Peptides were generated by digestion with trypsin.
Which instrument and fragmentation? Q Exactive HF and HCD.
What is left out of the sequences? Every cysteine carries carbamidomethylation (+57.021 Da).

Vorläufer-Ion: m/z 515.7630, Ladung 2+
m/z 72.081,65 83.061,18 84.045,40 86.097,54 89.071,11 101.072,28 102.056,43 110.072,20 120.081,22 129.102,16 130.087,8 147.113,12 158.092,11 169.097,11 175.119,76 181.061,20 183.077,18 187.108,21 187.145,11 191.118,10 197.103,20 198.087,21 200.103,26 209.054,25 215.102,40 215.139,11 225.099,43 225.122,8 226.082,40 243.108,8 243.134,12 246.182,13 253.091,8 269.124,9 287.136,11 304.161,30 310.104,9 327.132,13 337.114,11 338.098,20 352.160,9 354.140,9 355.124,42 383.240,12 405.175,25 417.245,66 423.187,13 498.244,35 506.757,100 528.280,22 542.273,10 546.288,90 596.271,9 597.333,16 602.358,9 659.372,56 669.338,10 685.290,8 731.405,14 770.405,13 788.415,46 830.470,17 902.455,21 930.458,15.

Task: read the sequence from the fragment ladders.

For precursor m/z 515.7630 and charge 2+: neutral mass 1029.511 Da.

y ladder, starting at 19.018 for water plus a proton, read from the C-terminus:
y1 175.119: +156.101 = R
y2 304.161: +129.042 = E
y3 417.245: +113.084 = L/I
y4 546.288: +129.043 = E
y5 659.372: +113.084 = L/I
y6 788.415: +129.043 = E
y7 902.455: +114.040 = N
What remains between the final y ion and the whole peptide (MH+)? 128.06 = Q

Sequence matched: QNELEIER (theoretical mass 1029.509 Da). The masses do not tell L from I, so that choice is not read from the ladders.

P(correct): 99%
Explained peaks:
84.045,imm(E-H2O)
86.097,imm(L/I)
101.072,a1+
102.056,imm(E)
158.092,y1-NH3+
175.119,y1+
215.139,int(EL-CO)
225.099,b2-H2O+
225.122,int(EL-H2O)
226.082,b2-NH3+
243.108,b2+
243.134,int(EL)
287.136,y2-NH3+
304.161,y2+
354.140,b3-H2O+
355.124,b3-NH3+
417.245,y3+
506.757,precursor-H2O++
528.280,y4-H2O+
546.288,y4+
596.271,b5-H2O+
659.372,y5+
770.405,y6-H2O+
788.415,y6+
902.455,y7+